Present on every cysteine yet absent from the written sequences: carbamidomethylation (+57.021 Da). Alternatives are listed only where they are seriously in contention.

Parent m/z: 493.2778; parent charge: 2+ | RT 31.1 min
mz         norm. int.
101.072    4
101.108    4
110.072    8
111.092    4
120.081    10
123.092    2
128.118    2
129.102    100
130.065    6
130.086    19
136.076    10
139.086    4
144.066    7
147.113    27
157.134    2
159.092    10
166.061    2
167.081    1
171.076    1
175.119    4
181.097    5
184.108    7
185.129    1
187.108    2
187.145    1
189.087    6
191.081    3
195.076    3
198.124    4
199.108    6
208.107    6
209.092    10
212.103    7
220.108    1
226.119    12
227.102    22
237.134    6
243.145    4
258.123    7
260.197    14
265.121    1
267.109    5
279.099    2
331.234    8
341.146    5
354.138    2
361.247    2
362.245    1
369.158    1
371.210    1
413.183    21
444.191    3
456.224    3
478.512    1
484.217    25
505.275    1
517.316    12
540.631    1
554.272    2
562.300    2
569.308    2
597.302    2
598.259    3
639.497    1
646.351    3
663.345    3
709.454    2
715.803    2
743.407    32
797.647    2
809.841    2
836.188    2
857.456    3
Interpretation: KNPEWALK (prob. 99%)
Mods: none | Mass error: +1.8 ppm | Matched intensity: 59% | Bonds covered: 7 of 7 | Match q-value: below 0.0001 | Protein match: Transcription elongation factor GreA (greA, A0A0B7GV08) | Precursor neutral mass: 984.541 Da
Peaks accounted for: 147.113 -> y1 | 260.197 -> y2 | 331.234 -> y3 | 517.316 -> y4 | 646.351 -> y5 | 743.407 -> y6 | 857.456 -> y7 | 243.145 -> b2 | 129.102 -> y1-H2O | 130.086 -> y1-NH3 | 226.119 -> b2-NH3 | 101.108 -> a1 | 341.146 -> internal NPE | 371.210 -> internal WAL | 413.183 -> internal PEW | 484.217 -> internal PEWA | 597.302 -> internal PEWAL | 159.092 -> imm. W

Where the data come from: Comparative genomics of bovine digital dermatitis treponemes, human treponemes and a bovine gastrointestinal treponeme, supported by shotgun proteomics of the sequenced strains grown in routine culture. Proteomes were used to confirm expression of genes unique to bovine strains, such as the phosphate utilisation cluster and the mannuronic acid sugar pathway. Sample conditions: material: cell pellet. Cleavage enzyme: trypsin. The instrument was Q Exactive.